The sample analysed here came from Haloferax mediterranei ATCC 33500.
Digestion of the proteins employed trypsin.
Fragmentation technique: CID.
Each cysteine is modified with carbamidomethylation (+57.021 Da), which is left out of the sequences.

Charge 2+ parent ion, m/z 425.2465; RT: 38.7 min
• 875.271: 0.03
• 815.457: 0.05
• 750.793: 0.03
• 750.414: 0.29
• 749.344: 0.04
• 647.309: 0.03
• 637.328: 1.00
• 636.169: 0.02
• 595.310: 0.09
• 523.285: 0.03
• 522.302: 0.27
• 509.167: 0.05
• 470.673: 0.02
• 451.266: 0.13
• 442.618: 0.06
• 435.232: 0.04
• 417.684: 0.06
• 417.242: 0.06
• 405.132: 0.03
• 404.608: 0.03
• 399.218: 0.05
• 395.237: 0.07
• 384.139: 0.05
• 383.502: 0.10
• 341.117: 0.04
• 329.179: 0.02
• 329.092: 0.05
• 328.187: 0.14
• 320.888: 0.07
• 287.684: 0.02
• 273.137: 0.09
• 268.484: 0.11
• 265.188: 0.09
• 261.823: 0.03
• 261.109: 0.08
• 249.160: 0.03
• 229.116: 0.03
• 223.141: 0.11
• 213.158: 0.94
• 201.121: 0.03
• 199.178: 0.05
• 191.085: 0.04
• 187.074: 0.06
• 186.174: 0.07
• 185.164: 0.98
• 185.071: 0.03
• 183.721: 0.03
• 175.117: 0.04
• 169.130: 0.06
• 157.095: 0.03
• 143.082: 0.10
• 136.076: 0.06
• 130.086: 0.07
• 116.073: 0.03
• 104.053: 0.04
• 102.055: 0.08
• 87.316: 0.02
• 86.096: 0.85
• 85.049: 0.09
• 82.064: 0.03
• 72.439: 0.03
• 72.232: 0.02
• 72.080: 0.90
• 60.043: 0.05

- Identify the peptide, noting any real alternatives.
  {"VIDAIYR": "95%"}

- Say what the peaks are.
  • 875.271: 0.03 [?]
• 815.457: 0.05 [?]
• 750.793: 0.03 [?]
• 750.414: 0.29 [y6]
• 749.344: 0.04 [?]
• 647.309: 0.03 [?]
• 637.328: 1.00 [y5]
• 636.169: 0.02 [?]
• 595.310: 0.09 [?]
• 523.285: 0.03 [?]
• 522.302: 0.27 [y4]
• 509.167: 0.05 [?]
• 470.673: 0.02 [?]
• 451.266: 0.13 [y3]
• 442.618: 0.06 [?]
• 435.232: 0.04 [?]
• 417.684: 0.06 [?]
• 417.242: 0.06 [?]
• 405.132: 0.03 [?]
• 404.608: 0.03 [?]
• 399.218: 0.05 [b4]
• 395.237: 0.07 [?]
• 384.139: 0.05 [?]
• 383.502: 0.10 [?]
• 341.117: 0.04 [?]
• 329.179: 0.02 [?]
• 329.092: 0.05 [?]
• 328.187: 0.14 [b3]
• 320.888: 0.07 [?]
• 287.684: 0.02 [?]
• 273.137: 0.09 [?]
• 268.484: 0.11 [?]
• 265.188: 0.09 [?]
• 261.823: 0.03 [?]
• 261.109: 0.08 [?]
• 249.160: 0.03 [?]
• 229.116: 0.03 [internal-ID]
• 223.141: 0.11 [?]
• 213.158: 0.94 [b2]
• 201.121: 0.03 [internal-ID-CO]
• 199.178: 0.05 [?]
• 191.085: 0.04 [?]
• 187.074: 0.06 [?]
• 186.174: 0.07 [?]
• 185.164: 0.98 [a2]
• 185.071: 0.03 [?]
• 183.721: 0.03 [?]
• 175.117: 0.04 [y1]
• 169.130: 0.06 [?]
• 157.095: 0.03 [?]
• 143.082: 0.10 [?]
• 136.076: 0.06 [immonium Y]
• 130.086: 0.07 [?]
• 116.073: 0.03 [?]
• 104.053: 0.04 [?]
• 102.055: 0.08 [?]
• 87.316: 0.02 [?]
• 86.096: 0.85 [immonium L/I]
• 85.049: 0.09 [?]
• 82.064: 0.03 [?]
• 72.439: 0.03 [?]
• 72.232: 0.02 [?]
• 72.080: 0.90 [immonium V]
• 60.043: 0.05 [?]

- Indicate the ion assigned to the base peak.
  m/z 637.328, ion y5, the last 5 residues (DAIYR), charge 1+.